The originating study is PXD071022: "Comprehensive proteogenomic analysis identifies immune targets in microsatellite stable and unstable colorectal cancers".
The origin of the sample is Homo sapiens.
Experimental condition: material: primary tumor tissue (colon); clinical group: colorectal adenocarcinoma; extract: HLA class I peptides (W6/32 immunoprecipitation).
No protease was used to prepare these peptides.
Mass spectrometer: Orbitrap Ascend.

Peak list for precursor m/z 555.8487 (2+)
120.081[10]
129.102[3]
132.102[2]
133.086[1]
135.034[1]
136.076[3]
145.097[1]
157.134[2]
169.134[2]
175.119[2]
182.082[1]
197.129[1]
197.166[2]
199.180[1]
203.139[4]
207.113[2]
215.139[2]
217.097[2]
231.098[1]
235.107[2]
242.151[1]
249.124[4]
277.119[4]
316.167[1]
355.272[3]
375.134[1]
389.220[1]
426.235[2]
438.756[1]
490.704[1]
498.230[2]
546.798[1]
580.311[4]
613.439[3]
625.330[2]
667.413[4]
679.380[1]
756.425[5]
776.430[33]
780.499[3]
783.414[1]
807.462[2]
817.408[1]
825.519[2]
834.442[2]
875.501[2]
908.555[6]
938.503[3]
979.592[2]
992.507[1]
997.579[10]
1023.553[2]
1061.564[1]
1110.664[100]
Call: KLLPGSAIQAL (prob. 0.90)
Modifications: none | Precursor error: +1.8 ppm | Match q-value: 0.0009 | Source protein: Keratinocyte-associated transmembrane protein 2 (KCT2, Q8NC54) | Organism: Homo sapiens | Precursor neutral mass: 1109.683 Da
Assignments:
mz,ion
132.10,y1
203.14,y2
756.43,y8
355.27,b3
667.41,b7
780.50,b8
908.56,b9
979.59,b10
Probable co-eluting peptide: FSVPVIYER (2+), giving y1 175.12, b2 235.11, y4 580.31, y5 679.38, y6 776.43, y7 875.50